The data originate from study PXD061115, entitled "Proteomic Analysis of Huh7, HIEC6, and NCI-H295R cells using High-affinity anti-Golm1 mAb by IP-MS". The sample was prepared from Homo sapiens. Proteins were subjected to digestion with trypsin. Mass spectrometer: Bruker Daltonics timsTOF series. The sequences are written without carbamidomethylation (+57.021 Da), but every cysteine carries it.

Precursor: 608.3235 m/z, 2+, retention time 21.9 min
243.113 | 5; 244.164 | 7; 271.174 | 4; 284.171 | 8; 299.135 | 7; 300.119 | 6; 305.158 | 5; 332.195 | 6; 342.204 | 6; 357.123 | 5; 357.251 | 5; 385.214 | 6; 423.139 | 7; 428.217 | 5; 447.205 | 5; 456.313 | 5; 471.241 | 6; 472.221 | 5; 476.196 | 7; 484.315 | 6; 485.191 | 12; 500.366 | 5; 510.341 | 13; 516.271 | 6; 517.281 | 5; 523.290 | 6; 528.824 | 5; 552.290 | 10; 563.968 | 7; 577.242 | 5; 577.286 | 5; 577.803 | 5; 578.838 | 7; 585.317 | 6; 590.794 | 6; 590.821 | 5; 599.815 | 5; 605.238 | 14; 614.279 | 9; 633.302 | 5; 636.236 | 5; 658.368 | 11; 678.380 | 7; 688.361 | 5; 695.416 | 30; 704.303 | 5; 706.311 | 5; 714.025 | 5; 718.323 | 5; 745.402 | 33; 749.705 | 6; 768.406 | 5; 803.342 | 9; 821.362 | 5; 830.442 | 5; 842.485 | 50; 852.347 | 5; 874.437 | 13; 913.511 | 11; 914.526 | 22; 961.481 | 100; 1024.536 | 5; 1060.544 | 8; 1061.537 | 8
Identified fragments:
244.164,y2 +PK
357.251,y3 +L
456.313,y4 +V
658.368,y6 +SD
745.402,y7 +S
874.437,y8 +E
961.481,y9 +S
1060.544,y10 +V
342.204,b3 +[+42.0106]-LVS
471.241,b4 +E
599.815,precursor-17^2
Hits:
* [+42.0106]-LVSESSDVLPK (0.85)
Matched intensity: 32% | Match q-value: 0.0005 | Protein match: Keratin, type II cytoskeletal 8 (KRT8, P05787) | Protein positions: 473-483 | Protein's organism: Homo sapiens